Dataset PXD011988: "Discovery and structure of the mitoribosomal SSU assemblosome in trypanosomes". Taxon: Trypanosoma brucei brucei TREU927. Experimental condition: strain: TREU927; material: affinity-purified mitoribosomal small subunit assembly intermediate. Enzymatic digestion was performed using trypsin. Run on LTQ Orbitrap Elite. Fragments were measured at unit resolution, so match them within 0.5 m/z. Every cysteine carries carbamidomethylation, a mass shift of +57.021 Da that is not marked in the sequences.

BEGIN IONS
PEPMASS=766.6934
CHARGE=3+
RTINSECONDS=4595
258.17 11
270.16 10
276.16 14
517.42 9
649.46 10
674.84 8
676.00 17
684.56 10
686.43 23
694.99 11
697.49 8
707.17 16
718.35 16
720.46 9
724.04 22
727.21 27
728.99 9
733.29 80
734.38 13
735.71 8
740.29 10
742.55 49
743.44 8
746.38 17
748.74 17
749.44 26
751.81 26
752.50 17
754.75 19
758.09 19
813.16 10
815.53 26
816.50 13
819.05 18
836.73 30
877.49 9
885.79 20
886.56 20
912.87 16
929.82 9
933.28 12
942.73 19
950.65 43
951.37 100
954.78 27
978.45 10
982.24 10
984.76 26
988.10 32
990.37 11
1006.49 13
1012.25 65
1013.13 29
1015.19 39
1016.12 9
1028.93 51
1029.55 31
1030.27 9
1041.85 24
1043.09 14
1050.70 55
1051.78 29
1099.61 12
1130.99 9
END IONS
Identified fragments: nothing assigned
ID: no reliable match